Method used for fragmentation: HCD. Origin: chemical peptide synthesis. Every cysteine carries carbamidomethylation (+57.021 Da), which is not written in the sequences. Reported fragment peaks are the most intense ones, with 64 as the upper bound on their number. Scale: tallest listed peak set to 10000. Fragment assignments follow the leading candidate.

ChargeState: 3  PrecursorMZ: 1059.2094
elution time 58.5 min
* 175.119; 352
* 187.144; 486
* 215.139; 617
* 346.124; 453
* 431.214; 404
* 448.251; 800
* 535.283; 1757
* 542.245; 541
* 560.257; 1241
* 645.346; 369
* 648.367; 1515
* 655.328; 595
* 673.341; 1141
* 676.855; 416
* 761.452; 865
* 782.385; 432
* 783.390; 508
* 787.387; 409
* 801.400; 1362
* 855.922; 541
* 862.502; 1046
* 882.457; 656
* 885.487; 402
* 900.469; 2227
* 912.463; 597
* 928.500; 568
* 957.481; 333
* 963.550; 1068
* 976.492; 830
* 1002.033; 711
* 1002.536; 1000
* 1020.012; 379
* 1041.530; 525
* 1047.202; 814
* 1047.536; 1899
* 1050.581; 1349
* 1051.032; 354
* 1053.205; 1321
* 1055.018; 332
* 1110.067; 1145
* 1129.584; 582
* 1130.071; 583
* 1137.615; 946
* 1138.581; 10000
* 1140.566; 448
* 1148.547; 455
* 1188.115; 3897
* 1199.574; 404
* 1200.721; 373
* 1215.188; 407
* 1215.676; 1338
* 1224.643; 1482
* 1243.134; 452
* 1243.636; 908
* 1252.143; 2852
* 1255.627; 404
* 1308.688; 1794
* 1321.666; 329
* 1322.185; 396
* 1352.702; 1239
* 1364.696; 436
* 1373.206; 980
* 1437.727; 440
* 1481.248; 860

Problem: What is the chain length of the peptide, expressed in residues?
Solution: The peptide has 29 residues.

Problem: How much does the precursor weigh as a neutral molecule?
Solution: M = (m/z − 1.00728) × 3 = 3174.606 Da.

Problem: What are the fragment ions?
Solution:
mz,ion
175.119,y1
187.144,a2
215.139,b2
346.124,internal-SEE
431.214,b4
448.251,y4
535.283,y5
542.245,b5-H2O
560.257,b5
645.346,a6
648.367,y6
655.328,b6-H2O
673.341,b6
676.855,y13²⁺
761.452,y7
782.385,b14²⁺
783.390,b7-H2O
801.400,b7
855.922,b15²⁺
862.502,y8
882.457,b8-H2O
900.469,b8
912.463,b16²⁺
928.500,y17²⁺
957.481,b9
963.550,y9
976.492,b17²⁺
1002.033,y18²⁺
1002.536,y18²⁺ iso1
1020.012,b18²⁺
1050.581,y10
1051.032,y19-NH3²⁺
1053.205,prec-H2O³⁺
1055.018,b19-NH3²⁺
1110.067,y20²⁺
1129.584,y21-H2O²⁺
1130.071,y21-NH3²⁺
1137.615,y11
1138.581,y21²⁺
1188.115,y22²⁺
1199.574,b22-NH3²⁺
1224.643,y12
1243.134,y23-H2O²⁺
1243.636,y23-NH3²⁺
1252.143,y23²⁺
1255.627,b23-H2O²⁺
1308.688,y24²⁺
1352.702,y13
1364.696,b25²⁺
1373.206,y25²⁺
1437.727,y26²⁺
1481.248,y27²⁺

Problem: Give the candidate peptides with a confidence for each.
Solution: LTSEELQVGTDFSRFLQSSSTTLISSSVR
ID confidence: high, 99%

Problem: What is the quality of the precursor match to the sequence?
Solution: From the calculated m/z, 1059.2088, an error of +0.6 ppm follows.

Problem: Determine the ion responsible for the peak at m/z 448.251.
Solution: The ion y4 accounts for m/z 448.251: the last 4 residues (SSVR), charge 1+.

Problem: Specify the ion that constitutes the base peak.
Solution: m/z 1138.581 is identified as y21²⁺, representing the last 21 residues (GTDFSRFLQSSSTTLISSSVR), charge 2+.

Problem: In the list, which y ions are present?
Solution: y1, y4, y5, y6, y7, y8, y9, y10, y11, y12, y13, y17, y18, y20, y21, y22, y23, y24, y25, y26 and y27.